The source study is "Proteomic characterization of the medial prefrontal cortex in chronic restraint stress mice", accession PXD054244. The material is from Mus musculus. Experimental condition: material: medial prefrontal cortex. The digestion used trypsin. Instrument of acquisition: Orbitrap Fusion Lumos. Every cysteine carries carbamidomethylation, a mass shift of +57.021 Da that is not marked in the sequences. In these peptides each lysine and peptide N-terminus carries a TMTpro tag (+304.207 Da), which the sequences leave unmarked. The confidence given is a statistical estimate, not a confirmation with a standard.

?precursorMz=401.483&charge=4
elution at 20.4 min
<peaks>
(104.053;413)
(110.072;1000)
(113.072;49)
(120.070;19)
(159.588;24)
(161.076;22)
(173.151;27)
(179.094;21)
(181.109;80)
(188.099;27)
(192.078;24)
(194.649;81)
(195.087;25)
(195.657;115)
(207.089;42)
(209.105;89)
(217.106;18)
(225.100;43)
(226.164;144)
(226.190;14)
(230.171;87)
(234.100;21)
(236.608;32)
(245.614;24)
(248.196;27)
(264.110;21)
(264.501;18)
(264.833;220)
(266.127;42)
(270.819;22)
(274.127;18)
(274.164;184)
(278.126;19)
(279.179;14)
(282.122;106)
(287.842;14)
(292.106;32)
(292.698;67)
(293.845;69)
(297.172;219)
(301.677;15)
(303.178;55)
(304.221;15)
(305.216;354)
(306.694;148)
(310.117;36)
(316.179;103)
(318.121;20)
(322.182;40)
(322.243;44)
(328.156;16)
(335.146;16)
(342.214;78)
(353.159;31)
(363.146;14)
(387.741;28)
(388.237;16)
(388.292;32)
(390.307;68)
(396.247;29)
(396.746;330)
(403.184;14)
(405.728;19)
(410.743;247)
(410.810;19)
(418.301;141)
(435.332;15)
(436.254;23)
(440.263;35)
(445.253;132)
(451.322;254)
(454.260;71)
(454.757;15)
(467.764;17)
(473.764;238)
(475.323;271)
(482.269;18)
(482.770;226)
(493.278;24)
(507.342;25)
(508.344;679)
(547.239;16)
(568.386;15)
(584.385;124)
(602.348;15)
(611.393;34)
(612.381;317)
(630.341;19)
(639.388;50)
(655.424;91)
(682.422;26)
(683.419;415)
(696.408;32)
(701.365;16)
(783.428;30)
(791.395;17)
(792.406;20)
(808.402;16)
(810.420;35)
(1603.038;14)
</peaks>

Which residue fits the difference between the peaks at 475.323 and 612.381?
Measured gap 137.058 versus residue mass 137.059: a match to histidine (H).

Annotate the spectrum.
451.32 = y1 | 226.16 = y1++ | 508.34 = y2 | 639.39 = y3 | 696.41 = y4 | 418.30 = b1 | 475.32 = b2 | 612.38 = b3 | 306.69 = b3++ | 683.42 = b4 | 342.21 = b4++ | 410.74 = b5++ | 274.16 = b5+++ | 454.26 = b6++ | 303.18 = b6+++ | 482.77 = b7++ | 322.18 = b7+++ | 445.25 = b6-H2O++ | 473.76 = b7-H2O++ | 390.31 = a1 | 584.39 = a3 | 655.42 = a4 | 181.11 = internal-HA-CO | 195.09 = internal-GH | 207.09 = internal-HS-H2O | 209.11 = internal-HA | 225.10 = internal-HS | 264.11 = internal-HSG-H2O | 266.13 = internal-GHA | 282.12 = internal-HSG | 353.16 = internal-AHSG | 403.18 = internal-GHAH | 104.05 = imm M | 110.07 = imm H | 305.22 = whole tag

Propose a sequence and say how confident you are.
{"IGHAHSGMGK": 0.99}

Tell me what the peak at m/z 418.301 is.
What appears at m/z 418.301 is b1, namely the first residue (I), charge 1+.

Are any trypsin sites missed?
None were missed.

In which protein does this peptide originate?
Synapsin-2 (Syn2, Q64332), residues 271 to 280.

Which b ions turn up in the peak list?
b1, b2, b3, b4, b5, b6 and b7.